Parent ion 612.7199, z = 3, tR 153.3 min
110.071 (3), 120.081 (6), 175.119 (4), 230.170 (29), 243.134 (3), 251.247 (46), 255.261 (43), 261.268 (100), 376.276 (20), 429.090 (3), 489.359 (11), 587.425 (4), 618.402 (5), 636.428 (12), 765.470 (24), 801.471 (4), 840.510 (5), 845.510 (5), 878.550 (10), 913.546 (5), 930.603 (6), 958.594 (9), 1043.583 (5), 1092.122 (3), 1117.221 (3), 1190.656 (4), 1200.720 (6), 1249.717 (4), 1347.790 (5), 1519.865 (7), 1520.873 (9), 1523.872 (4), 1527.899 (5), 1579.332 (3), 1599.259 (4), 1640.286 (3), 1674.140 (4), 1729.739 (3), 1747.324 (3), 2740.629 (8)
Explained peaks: 376.276 -> y1 +K(tmt), 489.359 -> y2 +I, 618.402 -> y3 +E, 765.470 -> y4 +F, 878.550 -> y5 +L, 1249.717 -> y8 +IEE, 587.425 -> b1 +(tmt)-K(tmt), 958.594 -> b4 +IEE, 1347.790 -> b7 +LFE, 1200.720 -> b6-H2O, 930.603 -> a4, 120.081 -> F immonium, 230.170 -> tag ion
Peptide call: (tmt)-K(tmt)IEELFEIK(tmt) (0.99)
PTMs: a TMT 6/10/11-plex tag on the N-terminus, a TMT 6/10/11-plex tag on K1 and a TMT 6/10/11-plex tag on K9 | Calculated mass: 1835.1377 Da | Share of listed intensity explained: 31% | Backbone bonds with an ion: 6 of 8 | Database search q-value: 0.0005 | Protein's organism: Mytilus galloprovincialis

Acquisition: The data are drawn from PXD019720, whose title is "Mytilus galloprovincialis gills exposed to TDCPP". The sample comes from Mytilus galloprovincialis. The sample: run type: fraction series; material: gills; mixed conditions: control, solvent control (acetone) and TDCPP 10 µg/L at 7 and 28 days; extract: high pH reversed-phase peptide fraction; fraction: fraction 6. Proteins were cut into peptides with trypsin. Spectra were acquired on LTQ Orbitrap Elite.